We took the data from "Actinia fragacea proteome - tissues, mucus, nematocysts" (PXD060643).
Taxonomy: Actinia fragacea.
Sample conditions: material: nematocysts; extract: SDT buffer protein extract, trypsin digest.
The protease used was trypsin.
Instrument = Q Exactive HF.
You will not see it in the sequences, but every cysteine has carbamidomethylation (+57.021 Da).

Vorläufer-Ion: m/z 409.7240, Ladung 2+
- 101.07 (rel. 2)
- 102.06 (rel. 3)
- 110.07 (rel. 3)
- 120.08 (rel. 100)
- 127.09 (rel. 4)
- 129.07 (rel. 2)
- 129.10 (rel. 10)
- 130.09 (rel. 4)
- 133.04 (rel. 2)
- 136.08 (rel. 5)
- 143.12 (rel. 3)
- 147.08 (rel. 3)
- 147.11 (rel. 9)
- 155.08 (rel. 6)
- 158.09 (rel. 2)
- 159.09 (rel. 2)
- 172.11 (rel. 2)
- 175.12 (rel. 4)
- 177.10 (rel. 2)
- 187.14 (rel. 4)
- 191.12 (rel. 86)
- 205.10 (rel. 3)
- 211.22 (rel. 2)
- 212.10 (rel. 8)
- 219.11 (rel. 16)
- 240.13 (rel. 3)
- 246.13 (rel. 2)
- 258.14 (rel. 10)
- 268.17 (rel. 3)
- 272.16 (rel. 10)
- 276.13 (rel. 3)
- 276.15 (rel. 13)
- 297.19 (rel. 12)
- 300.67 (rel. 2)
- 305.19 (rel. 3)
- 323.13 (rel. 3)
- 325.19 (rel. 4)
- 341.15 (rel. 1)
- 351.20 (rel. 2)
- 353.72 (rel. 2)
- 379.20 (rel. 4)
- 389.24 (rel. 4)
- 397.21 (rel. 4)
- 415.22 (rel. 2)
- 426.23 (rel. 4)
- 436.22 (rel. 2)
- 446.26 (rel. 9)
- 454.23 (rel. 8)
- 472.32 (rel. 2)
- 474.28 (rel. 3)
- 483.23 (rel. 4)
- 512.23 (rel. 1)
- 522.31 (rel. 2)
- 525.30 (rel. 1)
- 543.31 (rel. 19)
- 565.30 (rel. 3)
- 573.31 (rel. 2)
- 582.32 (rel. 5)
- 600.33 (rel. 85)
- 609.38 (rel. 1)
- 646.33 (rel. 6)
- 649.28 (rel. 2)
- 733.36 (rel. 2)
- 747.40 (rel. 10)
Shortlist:
1. AFGPGLEK [very high, 99%]
Elemental formula: C38H59N9O11; Calculated monoisotopic mass: 817.4334 Da; Precursor mass error: +0.1 ppm; Matched intensity: 79%; Backbone bonds with an ion: 7 of 7; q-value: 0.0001; Order not fixed by the main ion series: none
Explained peaks: 102.06: immonium E, 120.08: immonium F, 127.09: GP-28 internal, 129.10: y1-18, 130.09: y1-17, 147.11: y1, 155.08: GP internal, 177.10: FG-28 internal, 191.12: a2, 205.10: FG internal, 212.10: GPG internal, 219.11: b2, 258.14: y2-18, 268.17: PGL internal, 272.16: y5^2, 276.13: b3, 276.15: y2, 300.67: y6^2, 325.19: GPGL internal, 389.24: y3, 397.21: PGLE internal, 446.26: y4, 525.30: y5-18, 543.31: y5, 582.32: y6-18, 600.33: y6, 747.40: y7